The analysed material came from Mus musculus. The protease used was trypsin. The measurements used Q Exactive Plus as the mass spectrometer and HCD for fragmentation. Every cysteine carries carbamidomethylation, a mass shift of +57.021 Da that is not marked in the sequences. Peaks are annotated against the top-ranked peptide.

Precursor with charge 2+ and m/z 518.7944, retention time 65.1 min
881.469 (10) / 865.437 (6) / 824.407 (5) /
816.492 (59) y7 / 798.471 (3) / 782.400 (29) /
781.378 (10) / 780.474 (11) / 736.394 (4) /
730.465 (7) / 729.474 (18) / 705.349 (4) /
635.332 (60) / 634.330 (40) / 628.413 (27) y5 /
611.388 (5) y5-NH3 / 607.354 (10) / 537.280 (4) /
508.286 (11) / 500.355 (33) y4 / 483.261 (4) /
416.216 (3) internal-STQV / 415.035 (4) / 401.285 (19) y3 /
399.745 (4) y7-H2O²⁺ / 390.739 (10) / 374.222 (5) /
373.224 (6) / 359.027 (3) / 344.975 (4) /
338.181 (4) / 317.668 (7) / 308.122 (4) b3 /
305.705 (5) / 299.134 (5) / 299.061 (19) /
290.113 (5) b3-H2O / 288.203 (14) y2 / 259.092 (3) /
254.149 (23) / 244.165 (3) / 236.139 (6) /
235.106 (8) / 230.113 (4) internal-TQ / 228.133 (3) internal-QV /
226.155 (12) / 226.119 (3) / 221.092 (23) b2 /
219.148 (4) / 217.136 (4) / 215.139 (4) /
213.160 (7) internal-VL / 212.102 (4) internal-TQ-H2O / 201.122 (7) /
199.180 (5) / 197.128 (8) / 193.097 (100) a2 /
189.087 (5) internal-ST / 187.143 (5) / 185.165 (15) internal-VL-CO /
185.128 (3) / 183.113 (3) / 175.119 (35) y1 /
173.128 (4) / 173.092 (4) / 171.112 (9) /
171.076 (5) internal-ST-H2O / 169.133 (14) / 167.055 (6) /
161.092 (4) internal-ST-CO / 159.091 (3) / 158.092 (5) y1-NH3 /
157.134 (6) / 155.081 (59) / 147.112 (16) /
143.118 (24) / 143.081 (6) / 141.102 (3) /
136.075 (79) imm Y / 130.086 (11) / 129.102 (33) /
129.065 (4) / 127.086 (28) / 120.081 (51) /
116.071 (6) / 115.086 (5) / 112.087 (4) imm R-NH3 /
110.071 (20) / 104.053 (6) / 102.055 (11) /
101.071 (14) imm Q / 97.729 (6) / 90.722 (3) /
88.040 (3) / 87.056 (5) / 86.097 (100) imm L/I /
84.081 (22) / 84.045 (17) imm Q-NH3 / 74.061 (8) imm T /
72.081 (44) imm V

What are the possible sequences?
GYSTQVLLR
Confidence: near certain